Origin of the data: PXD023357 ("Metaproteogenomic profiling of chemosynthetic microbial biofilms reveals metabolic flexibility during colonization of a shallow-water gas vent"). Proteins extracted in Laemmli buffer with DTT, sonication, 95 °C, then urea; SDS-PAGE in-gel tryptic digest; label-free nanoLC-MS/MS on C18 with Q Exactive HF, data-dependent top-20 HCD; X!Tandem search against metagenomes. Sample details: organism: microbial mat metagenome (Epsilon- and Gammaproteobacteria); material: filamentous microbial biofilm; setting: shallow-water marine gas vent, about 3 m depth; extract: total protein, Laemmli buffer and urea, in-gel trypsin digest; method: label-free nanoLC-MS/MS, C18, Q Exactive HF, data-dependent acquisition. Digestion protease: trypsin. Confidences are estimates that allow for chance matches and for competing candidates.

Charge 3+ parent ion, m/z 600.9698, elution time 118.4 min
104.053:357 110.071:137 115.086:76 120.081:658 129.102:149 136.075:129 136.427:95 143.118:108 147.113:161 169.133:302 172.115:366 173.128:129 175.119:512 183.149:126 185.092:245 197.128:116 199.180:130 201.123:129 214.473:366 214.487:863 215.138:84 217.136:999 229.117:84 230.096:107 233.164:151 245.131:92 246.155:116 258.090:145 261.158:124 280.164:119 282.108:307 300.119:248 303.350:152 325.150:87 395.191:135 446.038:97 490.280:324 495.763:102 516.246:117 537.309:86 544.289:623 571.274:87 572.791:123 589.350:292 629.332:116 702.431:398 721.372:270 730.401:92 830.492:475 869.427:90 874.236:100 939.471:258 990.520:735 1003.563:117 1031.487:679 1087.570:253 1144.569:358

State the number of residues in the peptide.
It contains 16 residues.

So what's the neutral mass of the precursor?
Multiplying (m/z − 1.00728) by 3 gives a neutral mass of 1799.888 Da.

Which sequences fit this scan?
MLDPSIIGDEHYAIAR
Estimated probability: 0.99

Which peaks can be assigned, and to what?
immonium M at 104.053; immonium H at 110.071; immonium Y at 136.075; y1 at 175.119; a2 at 217.136; b2 at 245.131; y2 at 246.155; internal-DPS-H2O at 282.108; internal-DPS at 300.119; y9 2+ at 516.246; y10 2+ at 572.791; y11 2+ at 629.332; y13 2+ at 721.372; y6 at 730.401; y9 at 1031.487; y10 at 1144.569
Another precursor seems to contribute: IPC(+57.02)QLVLMAR (2+), giving y4 at 490.280; y5 at 589.350; y6 at 702.431; y7 at 830.492; y8 at 990.520; y9 at 1087.570